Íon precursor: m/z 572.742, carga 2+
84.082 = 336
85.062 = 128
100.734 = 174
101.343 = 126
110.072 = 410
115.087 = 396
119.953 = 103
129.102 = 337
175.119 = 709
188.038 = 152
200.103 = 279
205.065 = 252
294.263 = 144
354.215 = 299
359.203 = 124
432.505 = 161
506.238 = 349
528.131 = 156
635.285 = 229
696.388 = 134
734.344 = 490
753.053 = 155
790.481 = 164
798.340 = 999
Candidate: AAGM(ox)YEM(ox)SPR
Assignment confidence: very strong
Modified residues: oxidation on M4 and oxidation on M7
Elemental formula: C46H73N13O17S2
Calculated mass: 1143.4689 Da
Bond coverage: 6 of 9
Source protein: Beta-galactosidase (lacZ, A0A7H8UJY5)
Protein positions: 817-826
Taxon: Enterobacter cloacae
Residues whose order the peaks leave open: A1-G3, S8-P9
Ion assignments: 175.119 is y1 | 359.203 is y3 | 506.238 is y4 | 635.285 is y5 | 798.340 is y6 | 200.103 is b3 | 734.344 is y6-CH4SO | 115.087 is a2 | 205.065 is internal-GM(ox)

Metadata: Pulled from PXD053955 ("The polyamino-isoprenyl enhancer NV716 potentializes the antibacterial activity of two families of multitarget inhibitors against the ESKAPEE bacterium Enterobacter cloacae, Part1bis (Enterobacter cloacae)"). The sample comes from Enterobacter cloacae. Sample conditions: strain: ATCC 23355; material: cell lysate; extract: streptavidin enrichment of click-labelled proteins. enzyme=trypsin. Acquisition was done on Q Exactive Plus. Where isotope peaks gave a fragment's charge, it was converted to its singly charged m/z.